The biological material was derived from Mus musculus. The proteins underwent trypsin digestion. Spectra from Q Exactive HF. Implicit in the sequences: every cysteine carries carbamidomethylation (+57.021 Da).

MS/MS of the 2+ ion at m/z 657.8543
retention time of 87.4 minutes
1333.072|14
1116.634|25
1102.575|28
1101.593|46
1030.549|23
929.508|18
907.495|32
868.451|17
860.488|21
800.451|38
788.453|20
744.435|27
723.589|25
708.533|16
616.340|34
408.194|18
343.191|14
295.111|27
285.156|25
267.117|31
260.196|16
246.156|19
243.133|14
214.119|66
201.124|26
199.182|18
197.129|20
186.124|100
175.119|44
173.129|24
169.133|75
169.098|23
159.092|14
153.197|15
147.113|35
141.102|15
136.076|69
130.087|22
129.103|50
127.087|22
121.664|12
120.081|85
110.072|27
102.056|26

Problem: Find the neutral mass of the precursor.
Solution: Computed: 1313.694 Da. Method: (m/z − 1.00728) × 2.

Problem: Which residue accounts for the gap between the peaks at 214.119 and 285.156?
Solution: Observed difference: 71.037. Matching residue: alanine (A). Residue mass: 71.037.

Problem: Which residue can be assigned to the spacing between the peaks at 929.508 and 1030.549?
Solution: The gap equals 101.041 and corresponds to threonine (T), which has a residue mass of 101.048.

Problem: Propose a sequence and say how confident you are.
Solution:
  NVATEALGALEAR	99%

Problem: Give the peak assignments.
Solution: y1 (175.119), y2 (246.156), y6 (616.340), y8 (800.451), y9 (929.508), y10 (1030.549), y11 (1101.593), b2 (214.119), b3 (285.156), a2 (186.124), imm E (102.056)

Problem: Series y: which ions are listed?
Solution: y1, y2, y6, y8, y9, y10 and y11.

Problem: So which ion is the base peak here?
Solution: The signal at m/z 186.124 is annotated a2: the first 2 residues (NV), charge 1+, minus CO.